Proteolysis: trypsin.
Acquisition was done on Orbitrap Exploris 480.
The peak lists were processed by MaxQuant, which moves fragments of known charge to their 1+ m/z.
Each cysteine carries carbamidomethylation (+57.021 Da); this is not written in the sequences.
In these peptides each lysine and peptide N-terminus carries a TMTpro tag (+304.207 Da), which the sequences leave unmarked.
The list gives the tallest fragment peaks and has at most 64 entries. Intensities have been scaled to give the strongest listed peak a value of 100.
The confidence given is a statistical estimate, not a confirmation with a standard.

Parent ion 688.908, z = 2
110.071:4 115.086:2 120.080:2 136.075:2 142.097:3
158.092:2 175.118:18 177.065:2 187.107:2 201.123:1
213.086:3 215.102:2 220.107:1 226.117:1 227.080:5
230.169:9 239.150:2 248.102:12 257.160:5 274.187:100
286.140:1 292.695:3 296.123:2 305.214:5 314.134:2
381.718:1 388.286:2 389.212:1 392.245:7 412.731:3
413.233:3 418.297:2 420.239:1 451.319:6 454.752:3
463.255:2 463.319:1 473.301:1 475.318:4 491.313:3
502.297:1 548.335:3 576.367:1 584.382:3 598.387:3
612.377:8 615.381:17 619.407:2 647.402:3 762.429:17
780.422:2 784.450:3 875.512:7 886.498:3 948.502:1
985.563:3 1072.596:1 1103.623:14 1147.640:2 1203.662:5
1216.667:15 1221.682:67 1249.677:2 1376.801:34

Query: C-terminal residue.
R (arginine).

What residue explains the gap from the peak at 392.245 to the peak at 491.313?
Peak-to-peak difference 99.068; matches valine (V), residue mass 99.068.

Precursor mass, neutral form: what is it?
Computed: 1375.801 Da. Method: (m/z − 1.00728) × 2.

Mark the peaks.
  158.09 y1-NH3
  175.12 y1
  187.11 int VD-CO
  215.10 int VD
  257.16 y2-NH3
  274.19 y2
  305.21 tag ion
  389.21 y3
  392.25 b1
  463.32 a2
  473.30 b2-H2O
  491.31 b2
  502.30 y4
  548.34 b3
  615.38 y5
  619.41 a4
  647.40 b4
  762.43 b5
  875.51 b6
  886.50 y8
  985.56 y9
  1103.62 b8
  1376.80 precursor

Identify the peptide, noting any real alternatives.
1. SVGVDIIDVR (0.99)

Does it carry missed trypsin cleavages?
No, none.

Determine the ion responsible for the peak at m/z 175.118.
The ion at m/z 175.118 is y1, corresponding to the last residue (R), charge 1+.

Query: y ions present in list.
y1, y2, y3, y4, y5, y8 and y9.